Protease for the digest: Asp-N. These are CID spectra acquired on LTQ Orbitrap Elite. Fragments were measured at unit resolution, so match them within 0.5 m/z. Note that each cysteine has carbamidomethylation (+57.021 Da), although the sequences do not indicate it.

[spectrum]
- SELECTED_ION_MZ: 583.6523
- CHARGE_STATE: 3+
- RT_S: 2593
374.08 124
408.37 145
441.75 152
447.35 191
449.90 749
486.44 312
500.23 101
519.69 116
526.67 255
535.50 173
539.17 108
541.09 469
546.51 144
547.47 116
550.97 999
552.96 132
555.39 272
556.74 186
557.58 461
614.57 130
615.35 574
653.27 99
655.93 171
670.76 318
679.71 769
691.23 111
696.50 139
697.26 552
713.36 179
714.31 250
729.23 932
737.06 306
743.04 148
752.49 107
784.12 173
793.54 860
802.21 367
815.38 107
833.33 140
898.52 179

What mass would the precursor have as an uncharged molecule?
Take the m/z, subtract 1.00728, multiply what remains by 3, and you get 1747.935 Da.

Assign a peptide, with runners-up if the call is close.
EYVEKTTPGEKKVLQ (very strong)

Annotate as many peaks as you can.
y5+ = 615.35 | y8+ = 898.52 | y8++ = 449.90 | y9++ = 500.23 | y10++ = 550.97 | y12++ = 679.71 | y13++ = 729.23 | y13+++ = 486.44 | b14++ = 802.21 | b3-H2O+ = 374.08